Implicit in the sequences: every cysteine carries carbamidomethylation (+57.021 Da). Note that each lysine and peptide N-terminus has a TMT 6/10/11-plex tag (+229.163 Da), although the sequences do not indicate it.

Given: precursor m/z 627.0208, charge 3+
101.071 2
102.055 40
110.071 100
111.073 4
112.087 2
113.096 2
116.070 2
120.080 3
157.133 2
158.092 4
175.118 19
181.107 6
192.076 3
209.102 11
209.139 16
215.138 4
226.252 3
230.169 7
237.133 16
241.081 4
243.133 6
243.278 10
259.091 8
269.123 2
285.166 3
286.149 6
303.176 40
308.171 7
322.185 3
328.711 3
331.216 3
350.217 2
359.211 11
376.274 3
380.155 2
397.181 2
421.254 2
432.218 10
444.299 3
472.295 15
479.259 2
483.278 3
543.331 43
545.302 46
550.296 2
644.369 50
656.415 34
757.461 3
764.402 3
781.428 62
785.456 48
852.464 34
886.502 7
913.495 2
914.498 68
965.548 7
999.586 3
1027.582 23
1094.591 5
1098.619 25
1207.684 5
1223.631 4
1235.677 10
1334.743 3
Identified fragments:
y1+ 175.118
y2+ 303.176
y3+ 432.218
y4+ 545.302
y5+ 644.369
y6+ 781.428
y7+ 852.464
y8+ 965.548
y8++ 483.278
y9+ 1094.591
y10+ 1223.631
b1+ 359.211
b2+ 472.295
b3+ 543.331
b4+ 656.415
b5+ 785.456
b6+ 914.498
b7+ 1027.582
b8+ 1098.619
b9+ 1235.677
b10+ 1334.743
y1-NH3+ 158.092
y2-H2O+ 285.166
y2-NH3+ 286.149
y6-NH3+ 764.402
a1+ 331.216
a2+ 444.299
a5+ 757.461
a6+ 886.502
a7+ 999.586
a9+ 1207.684
AH-CO internal 181.107
AH internal 209.102
HV-CO internal 209.139
LE-CO internal 215.138
HV internal 237.133
EE-H2O internal 241.081
LE internal 243.133
EE internal 259.091
AHV internal 308.171
LAH internal 322.185
HVI internal 350.217
LAHV internal 421.254
HVIE internal 479.259
imm Q 101.071
imm E 102.055
imm H 110.071
imm R-NH3 112.087
whole tag 230.169
imm H isotope 111.073
Best candidate: EIALEELAHVIEQR
Match confidence: 99%
PTMs: only the fixed ones
Elemental formula: C80[13C]4H140N21[15N]O26
Mass error: -0.4 ppm
Backbone bonds with an ion: 13 of 13
Taxon: Nematostella vectensis
Order taken from the database: none

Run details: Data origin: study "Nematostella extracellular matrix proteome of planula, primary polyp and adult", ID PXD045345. Taxonomy: Nematostella vectensis. The sample: material: decellularized mesoglea (extracellular matrix). Proteins were digested with trypsin. Analysis was carried out on Q Exactive.